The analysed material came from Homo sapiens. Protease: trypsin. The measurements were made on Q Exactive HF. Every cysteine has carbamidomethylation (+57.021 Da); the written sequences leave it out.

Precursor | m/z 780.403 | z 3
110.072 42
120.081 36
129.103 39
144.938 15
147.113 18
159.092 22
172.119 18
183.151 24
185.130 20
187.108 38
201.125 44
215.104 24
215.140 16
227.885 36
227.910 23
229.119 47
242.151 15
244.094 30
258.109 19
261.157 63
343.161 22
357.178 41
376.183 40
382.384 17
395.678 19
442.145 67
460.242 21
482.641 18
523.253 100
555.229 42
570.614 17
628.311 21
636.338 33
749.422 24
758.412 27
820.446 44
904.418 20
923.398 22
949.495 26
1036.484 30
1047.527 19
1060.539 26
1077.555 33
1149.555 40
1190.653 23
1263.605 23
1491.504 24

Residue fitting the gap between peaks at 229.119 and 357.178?
It works out to 128.059, which fits glutamine (Q) (residue mass 128.059).

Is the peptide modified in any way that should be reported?
No modifications to list.

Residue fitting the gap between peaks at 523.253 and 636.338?
Observed difference: 113.085. Matching residue: leucine or isoleucine (L/I). Residue mass: 113.084.

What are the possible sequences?
IDQLEGDHQLIQEALIFDNK (confidence 0.99)

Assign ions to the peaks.
110.072: H immonium, 120.081: F immonium, 129.103: y1-H2O, 147.113: y1, 185.130: AL internal, 201.125: a2, 229.119: b2, 242.151: QL internal, 244.094: DQ internal, 258.109: QE internal, 261.157: y2, 357.178: b3, 376.183: y3, 523.253: y4, 636.338: y5, 749.422: y6, 949.495: y8, 1036.484: b9, 1047.527: y18-NH3^2, 1060.539: y9-NH3, 1077.555: y9, 1149.555: b10, 1190.653: y10

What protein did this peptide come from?
Alpha-actinin-1 (ACTN1, P12814), residues 685 to 704.

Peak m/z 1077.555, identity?
That peak, m/z 1077.555, is y9: the last 9 residues (QEALIFDNK), charge 1+.